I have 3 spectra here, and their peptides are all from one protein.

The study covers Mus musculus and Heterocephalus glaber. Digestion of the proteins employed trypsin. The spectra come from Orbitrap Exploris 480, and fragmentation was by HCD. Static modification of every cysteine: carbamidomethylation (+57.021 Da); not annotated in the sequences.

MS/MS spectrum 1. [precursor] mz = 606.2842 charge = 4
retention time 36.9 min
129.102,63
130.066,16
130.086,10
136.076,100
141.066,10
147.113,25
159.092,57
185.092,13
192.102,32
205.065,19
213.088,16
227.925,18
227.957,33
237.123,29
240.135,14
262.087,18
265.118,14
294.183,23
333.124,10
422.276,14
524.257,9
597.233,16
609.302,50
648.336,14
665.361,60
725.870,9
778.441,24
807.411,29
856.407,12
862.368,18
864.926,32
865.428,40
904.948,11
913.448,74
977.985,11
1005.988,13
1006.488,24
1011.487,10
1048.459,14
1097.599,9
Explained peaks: 129.102 is y1-18; 130.086 is y1-17; 136.076 is Y immonium; 147.113 is y1; 159.092 is W immonium; 185.092 is int. PD-28; 205.065 is int. M[Oxidation]G; 213.088 is int. PD; 237.123 is a2; 262.087 is int. M[Oxidation]GG; 265.118 is b2; 294.183 is y2; 333.124 is int. M[Oxidation]GGA; 422.276 is y3; 597.233 is b6; 609.302 is y14^3+; 648.336 is y5-17; 665.361 is y5; 725.870 is y11^2+; 778.441 is y6; 807.411 is y12^2+; 856.407 is y13-17^2+; 864.926 is y13^2+; 865.428 is y13^2+ isotope; 913.448 is y14^2+; 1005.988 is y17^2+; 1006.488 is y17^2+ isotope
Suggested sequence: YTM[Oxidation]GGAPDYDRSQWLNEKFK
Reliability: 0.99

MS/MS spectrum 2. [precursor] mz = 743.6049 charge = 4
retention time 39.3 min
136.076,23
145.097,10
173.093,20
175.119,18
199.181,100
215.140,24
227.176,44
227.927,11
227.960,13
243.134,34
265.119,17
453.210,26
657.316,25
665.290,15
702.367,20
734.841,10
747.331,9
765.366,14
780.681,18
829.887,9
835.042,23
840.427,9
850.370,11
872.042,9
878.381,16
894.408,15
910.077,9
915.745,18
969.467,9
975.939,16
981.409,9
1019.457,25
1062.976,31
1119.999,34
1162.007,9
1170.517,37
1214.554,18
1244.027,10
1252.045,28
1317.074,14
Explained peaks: 136.076 is Y immonium; 175.119 is y1; 199.181 is a2; 215.140 is int. LE-28; 227.176 is b2; 243.134 is int. LE; 265.119 is int. YT; 453.210 is y3; 665.290 is y5; 765.366 is y13^2+; 780.681 is y20^3+; 829.887 is y14^2+; 835.042 is y21^3+; 850.370 is y8; 894.408 is y15^2+; 915.745 is y23^3+; 975.939 is y16^2+; 981.409 is y9; 1019.457 is y17^2+; 1062.976 is y18^2+; 1119.999 is y19^2+; 1162.007 is y20-17^2+; 1170.517 is y20^2+; 1252.045 is y21^2+
Suggested sequence: LILEYTNSSYEEKRYTMGGAPDYDR
Reliability: 0.99

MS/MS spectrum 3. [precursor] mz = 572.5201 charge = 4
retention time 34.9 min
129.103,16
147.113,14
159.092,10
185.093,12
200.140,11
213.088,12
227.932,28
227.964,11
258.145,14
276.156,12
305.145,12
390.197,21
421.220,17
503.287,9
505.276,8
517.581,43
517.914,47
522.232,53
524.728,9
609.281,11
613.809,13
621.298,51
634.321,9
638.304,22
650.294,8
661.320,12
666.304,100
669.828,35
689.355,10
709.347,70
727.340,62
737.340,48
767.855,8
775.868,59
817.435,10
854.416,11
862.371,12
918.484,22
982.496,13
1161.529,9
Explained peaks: 129.103 is y1-18; 147.113 is y1; 159.092 is W immonium; 185.093 is int. PD-28; 213.088 is int. PD; 258.145 is y2-18; 276.156 is y2; 305.145 is b5^2+; 390.197 is y3; 421.220 is b3; 503.287 is y4; 517.581 is y12^3+; 517.914 is y12^3+ isotope; 522.232 is int. YDRS; 609.281 is b5; 661.320 is y10-17^2+; 666.304 is b6; 669.828 is y10^2+; 709.347 is a7; 727.340 is y11^2+; 737.340 is b7; 775.868 is y12^2+
Suggested sequence: RYTMGGAPDYDRSQWLNEK
Reliability: 0.99

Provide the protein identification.
Glutathione S-transferase (LOC101705794, G5BQX2, Heterocephalus glaber).

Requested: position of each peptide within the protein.
LILEYTNSSYEEKRYTMGGAPDYDR (19-43), RYTMGGAPDYDRSQWLNEK (32-50), YTMGGAPDYDRSQWLNEKFK (33-52).

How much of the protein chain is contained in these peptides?
That is 34 of 218 residues, so 16%.